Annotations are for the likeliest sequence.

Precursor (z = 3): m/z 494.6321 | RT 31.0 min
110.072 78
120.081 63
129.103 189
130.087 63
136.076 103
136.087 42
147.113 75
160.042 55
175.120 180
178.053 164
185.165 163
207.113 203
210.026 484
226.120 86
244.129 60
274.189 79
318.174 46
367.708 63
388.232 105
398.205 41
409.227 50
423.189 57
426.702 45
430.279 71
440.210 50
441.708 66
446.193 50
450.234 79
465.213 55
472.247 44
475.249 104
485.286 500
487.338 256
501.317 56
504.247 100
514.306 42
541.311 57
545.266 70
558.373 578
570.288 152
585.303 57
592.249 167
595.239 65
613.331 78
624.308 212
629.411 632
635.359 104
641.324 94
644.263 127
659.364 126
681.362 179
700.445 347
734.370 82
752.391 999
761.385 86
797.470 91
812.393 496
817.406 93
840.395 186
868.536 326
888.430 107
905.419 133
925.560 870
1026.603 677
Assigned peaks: 147.113 y1, 487.338 y4, 558.373 y5, 629.411 y6, 700.445 y7, 868.536 y9, 925.560 y10, 1026.603 y11, 635.359 y13^2, 129.103 y1-H2O, 130.087 y1-NH3, 185.165 a2, 226.120 int. GPA
Interpretation: LVDKTGPAAAAALRK (prob. 99%)
Mods: none
Precursor mass error: +1.3 ppm
Share of listed intensity explained: 39%
Measured neutral mass: 1480.874 Da
Residues whose order the peaks leave open: L1-V2, D3-K4, P7-A8, A12-R14

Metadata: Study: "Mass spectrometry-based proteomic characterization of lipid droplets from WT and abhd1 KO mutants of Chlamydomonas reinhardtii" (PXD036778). Sample species: Chlamydomonas reinhardtii. Sample details: material: isolated lipid droplets; treatment: nitrogen starvation; genotype: abhd1-2 knockout. Digested with trypsin. Acquired on Q Exactive HF.